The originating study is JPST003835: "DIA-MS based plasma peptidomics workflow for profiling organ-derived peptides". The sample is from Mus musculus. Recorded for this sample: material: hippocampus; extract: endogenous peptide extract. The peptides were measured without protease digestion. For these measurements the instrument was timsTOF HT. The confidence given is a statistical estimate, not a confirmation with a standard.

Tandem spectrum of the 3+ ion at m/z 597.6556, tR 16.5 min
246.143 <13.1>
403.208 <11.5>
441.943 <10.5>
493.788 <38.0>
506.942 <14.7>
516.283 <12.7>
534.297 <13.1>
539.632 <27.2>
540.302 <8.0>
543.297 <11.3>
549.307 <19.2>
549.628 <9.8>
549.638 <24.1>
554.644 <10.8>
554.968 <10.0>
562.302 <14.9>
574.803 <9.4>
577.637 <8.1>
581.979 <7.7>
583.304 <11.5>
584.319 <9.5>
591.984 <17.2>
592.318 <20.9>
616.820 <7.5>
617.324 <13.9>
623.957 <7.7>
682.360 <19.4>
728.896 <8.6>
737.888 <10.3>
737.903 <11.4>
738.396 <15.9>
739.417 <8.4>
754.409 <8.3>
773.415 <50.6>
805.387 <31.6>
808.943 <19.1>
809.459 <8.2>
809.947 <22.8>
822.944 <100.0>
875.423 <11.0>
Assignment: [Acetyl]-SRIYQDSALRNKAVQ
Confidence in the match: fairly high
Could also be: none close
Intensity explained: 47%
Cleavages seen: 7 of 14
Measured neutral mass: 1789.945 Da
Matched peaks: 246.143 (y2); 493.788 (y9^2+); 554.644 (y14^3+); 562.302 (b4); 805.387 (b6); 616.820 (b10^2+); 737.888 (b12^2+); 773.415 (b13^2+); 822.944 (b14^2+); 728.896 (b12-H2O^2+); 591.984 (precursor-NH3^3+); 592.318 (precursor-NH3^3+ 13C)